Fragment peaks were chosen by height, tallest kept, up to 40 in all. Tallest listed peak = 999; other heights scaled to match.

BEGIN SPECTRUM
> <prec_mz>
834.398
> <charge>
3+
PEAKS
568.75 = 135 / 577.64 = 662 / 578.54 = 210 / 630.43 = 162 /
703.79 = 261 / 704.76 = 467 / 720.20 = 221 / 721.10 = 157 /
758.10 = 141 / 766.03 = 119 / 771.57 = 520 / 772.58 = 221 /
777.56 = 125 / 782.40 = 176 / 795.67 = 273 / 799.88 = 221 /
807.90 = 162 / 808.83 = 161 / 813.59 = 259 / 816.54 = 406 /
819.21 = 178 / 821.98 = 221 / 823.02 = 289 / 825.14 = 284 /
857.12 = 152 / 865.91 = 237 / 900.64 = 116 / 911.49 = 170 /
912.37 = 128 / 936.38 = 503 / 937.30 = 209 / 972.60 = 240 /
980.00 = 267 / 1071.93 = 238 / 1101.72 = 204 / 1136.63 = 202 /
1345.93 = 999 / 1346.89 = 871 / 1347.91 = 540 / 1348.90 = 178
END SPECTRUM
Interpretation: unknown

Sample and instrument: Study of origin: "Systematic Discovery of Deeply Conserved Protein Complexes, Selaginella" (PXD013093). Sample origin: Selaginella moellendorffii. Sample details: run type: fraction series; material: green tissue; extract: native protein extract, size exclusion chromatography; fraction: SEC fraction 26. The peptides result from digestion with trypsin. The instrument in this experiment was Orbitrap Fusion Lumos. Fragment m/z values are accurate only to about 0.5.